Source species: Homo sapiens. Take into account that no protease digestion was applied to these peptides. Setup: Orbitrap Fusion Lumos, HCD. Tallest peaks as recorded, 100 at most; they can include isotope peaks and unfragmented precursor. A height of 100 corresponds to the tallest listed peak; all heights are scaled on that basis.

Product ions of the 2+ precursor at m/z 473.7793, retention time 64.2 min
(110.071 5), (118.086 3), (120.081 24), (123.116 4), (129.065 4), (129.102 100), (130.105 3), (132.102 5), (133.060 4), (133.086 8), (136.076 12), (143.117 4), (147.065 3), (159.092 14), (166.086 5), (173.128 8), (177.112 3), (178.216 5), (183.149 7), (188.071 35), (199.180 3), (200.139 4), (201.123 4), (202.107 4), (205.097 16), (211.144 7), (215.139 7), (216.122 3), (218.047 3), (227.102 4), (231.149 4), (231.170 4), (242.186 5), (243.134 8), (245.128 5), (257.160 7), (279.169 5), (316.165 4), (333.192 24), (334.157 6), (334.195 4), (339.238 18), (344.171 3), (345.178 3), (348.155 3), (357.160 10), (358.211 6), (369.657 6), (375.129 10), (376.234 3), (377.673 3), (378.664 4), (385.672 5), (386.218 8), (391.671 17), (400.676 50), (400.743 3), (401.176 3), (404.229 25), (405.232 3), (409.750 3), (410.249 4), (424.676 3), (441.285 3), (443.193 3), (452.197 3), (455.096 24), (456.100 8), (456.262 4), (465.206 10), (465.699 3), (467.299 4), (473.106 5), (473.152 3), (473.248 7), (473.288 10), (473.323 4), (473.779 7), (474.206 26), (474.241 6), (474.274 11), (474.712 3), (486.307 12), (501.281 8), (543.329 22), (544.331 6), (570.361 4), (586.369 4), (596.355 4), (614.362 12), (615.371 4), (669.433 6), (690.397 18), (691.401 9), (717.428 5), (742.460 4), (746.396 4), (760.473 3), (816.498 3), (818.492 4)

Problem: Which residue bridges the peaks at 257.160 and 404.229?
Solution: Between the peaks lies a gap of 147.069, matching phenylalanine (F), for which the residue mass is 147.068.

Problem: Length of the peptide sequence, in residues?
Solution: The peptide has 8 residues.

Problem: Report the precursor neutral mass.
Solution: Take the m/z, subtract 1.00728, multiply what remains by 2, and you get 945.544 Da.

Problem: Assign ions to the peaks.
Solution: 404.229 (b(4)), 120.081 (imm F), 333.192 (y(2)), 543.329 (y(4)), 339.238 (internal PIK), 690.397 (y(5)), 205.097 (y(1)), 159.092 (imm W), 614.362 (b(6)), 486.307 (internal KFPI), 473.288 (a(5)), 691.401 (y(5) isotope), 501.281 (b(5)), 386.218 (b(4)-H2O), 257.160 (b(3)), 473.779 (prec++), 358.211 (internal FPI), 544.331 (y(4) isotope), 316.165 (y(2)-NH3), 596.355 (b(6)-H2O), 818.492 (y(6)), 586.369 (a(6)), 742.460 (b(7)), 129.065 (b(2)), 334.195 (y(2) isotope), 405.232 (b(4) isotope), 409.750 (y(6)++), 376.234 (a(4))

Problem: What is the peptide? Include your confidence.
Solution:
1) GAKFPIKW [secure]

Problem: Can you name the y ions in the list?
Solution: y1, y2, y4, y5 and y6.

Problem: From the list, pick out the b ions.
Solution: b2, b3, b4, b5, b6 and b7.

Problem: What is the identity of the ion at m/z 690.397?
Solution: The m/z 690.397 peak is y(5), meaning the last 5 residues (FPIKW), charge 1+.

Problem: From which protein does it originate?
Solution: Tyrosine-protein kinase Yes (YES1, P07947), residues 431 to 438 (other genes whose proteins hold it: 9).